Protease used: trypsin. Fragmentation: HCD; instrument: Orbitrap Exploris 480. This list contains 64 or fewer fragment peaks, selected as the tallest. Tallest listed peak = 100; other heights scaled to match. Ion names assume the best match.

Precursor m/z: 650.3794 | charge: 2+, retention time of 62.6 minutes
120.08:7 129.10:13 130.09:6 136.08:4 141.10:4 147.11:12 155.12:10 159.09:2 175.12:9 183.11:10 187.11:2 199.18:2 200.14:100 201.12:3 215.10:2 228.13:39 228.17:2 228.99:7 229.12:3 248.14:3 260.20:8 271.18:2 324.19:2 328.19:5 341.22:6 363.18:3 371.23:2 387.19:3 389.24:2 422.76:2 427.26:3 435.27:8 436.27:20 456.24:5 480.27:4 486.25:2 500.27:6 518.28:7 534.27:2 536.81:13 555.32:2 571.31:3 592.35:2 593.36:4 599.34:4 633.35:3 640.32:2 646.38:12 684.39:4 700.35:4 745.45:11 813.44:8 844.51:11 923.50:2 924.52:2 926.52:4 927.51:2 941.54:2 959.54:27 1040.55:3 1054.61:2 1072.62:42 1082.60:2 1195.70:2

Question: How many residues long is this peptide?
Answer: The peptide is 11 residues long.

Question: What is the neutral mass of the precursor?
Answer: The expression (m/z − 1.00728) × 2 evaluates to 1298.744 Da.

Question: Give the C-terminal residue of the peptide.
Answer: The residue is lysine (K).

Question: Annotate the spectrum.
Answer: 147.11: y1 | 260.20: y2 | 389.24: y3 | 518.28: y4 | 646.38: y5 | 745.45: y6 | 844.51: y7 | 422.76: y7^2 | 959.54: y8 | 480.27: y8^2 | 1072.62: y9 | 536.81: y9^2 | 593.36: y10^2 | 228.13: b2 | 341.22: b3 | 456.24: b4 | 129.10: y1-H2O | 130.09: y1-NH3 | 371.23: y3-H2O | 500.27: y4-H2O | 941.54: y8-H2O | 1054.61: y9-H2O | 324.19: b3-NH3 | 200.14: a2 | 187.11: internal DV-CO | 201.12: internal LD-CO | 215.10: internal DV | 229.12: internal LD | 328.19: internal LDV | 387.19: internal KEE | 427.26: internal LDVV | 486.25: internal VKEE

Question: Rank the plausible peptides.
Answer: NILDVVKEELK - 99%